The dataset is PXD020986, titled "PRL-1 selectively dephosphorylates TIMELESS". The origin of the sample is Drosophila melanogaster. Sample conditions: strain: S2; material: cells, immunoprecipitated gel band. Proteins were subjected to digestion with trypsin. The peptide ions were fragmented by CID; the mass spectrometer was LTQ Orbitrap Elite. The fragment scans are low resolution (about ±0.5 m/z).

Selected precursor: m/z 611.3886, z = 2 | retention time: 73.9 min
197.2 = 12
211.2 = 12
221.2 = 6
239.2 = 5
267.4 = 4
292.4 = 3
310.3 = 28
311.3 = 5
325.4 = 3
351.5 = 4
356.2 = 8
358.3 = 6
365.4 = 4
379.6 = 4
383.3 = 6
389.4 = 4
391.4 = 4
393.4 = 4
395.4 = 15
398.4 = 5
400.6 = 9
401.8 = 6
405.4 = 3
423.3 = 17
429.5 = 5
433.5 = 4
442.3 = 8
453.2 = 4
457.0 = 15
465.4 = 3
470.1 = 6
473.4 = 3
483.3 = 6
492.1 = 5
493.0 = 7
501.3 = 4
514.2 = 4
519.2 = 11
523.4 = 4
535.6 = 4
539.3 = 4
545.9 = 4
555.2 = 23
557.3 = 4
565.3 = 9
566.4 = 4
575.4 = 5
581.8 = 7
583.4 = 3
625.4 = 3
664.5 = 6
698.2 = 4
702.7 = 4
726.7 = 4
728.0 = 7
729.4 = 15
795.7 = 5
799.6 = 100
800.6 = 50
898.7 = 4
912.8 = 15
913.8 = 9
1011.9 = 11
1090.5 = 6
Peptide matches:
* LPVLPFLGIPR [very high, 99%]
Modifications: none; Matched intensity: 56%; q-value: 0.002; Protein match: Mediator of RNA polymerase II transcription subunit 14 (MED14, Q9W0P8); Protein positions: 916-926; Species: Drosophila melanogaster; Observed mass: 1220.763 Da; Order not fixed by the main ion series: F6-L7, G8-R11
Fragment ions:
- 442.3: y4+
- 702.7: y6+
- 799.6: y7+
- 400.6: y7++
- 912.8: y8+
- 457.0: y8++
- 1011.9: y9+
- 555.2: y10++
- 211.2: b2+
- 310.3: b3+
- 423.3: b4+
- 292.4: b3-H2O+
- 405.4: b4-H2O+
- 395.4: a4+
- 800.6: y7+ iso1
- 913.8: y8+ iso1